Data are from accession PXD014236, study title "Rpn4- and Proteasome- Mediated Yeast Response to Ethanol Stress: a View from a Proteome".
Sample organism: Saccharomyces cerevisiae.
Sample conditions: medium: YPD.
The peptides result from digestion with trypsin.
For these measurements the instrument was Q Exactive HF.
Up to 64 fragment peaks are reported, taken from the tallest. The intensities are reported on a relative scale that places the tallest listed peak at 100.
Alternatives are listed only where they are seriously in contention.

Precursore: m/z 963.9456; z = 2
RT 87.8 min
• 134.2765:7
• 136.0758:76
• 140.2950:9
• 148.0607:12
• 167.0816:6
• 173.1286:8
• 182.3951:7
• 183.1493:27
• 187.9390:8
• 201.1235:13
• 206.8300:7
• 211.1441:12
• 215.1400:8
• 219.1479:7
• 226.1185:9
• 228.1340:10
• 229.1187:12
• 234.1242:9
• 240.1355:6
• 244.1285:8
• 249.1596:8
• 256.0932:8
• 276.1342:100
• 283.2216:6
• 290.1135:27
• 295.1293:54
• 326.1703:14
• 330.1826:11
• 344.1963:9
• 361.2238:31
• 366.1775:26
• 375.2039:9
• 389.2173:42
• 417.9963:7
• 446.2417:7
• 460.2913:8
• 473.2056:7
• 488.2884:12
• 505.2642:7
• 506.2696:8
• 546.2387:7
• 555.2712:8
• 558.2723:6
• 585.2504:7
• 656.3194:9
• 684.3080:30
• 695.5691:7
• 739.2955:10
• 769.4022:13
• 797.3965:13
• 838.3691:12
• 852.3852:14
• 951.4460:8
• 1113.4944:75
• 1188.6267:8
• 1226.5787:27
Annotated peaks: 148.06 (y1 +E) | 295.13 (y2 +F) | 276.13 (b2 +FQ) | 375.20 (b3 +V) | 684.31 (b6 +GDH) | 797.40 (b7 +I) | 1113.49 (b11) | 1226.58 (b12 +I) | 656.32 (a6) | 769.40 (a7) | 173.13 (int. IS-CO) | 201.12 (int. IS) | 226.12 (int. GSV-H2O) | 228.13 (int. QV) | 229.12 (int. DI) | 244.13 (int. GSV) | 366.18 (int. DHI) | 136.08 (immonium Y)
Potential peptides:
- FQVGDHISGGDIYGSVFE, 90%
Chemical formula: C87H123N21O29; Monoisotopic mass: 1925.8796 Da; Matched intensity: 55%; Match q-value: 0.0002; Protein: V-type proton ATPase catalytic subunit A (VMA1, P17255); Organism: Saccharomyces cerevisiae; Precursor neutral mass: 1925.877 Da; Specificity: one end was not made by the enzyme; Residues whose order the peaks leave open: F1-Q2, G4-H6, S8-D11, Y13-V16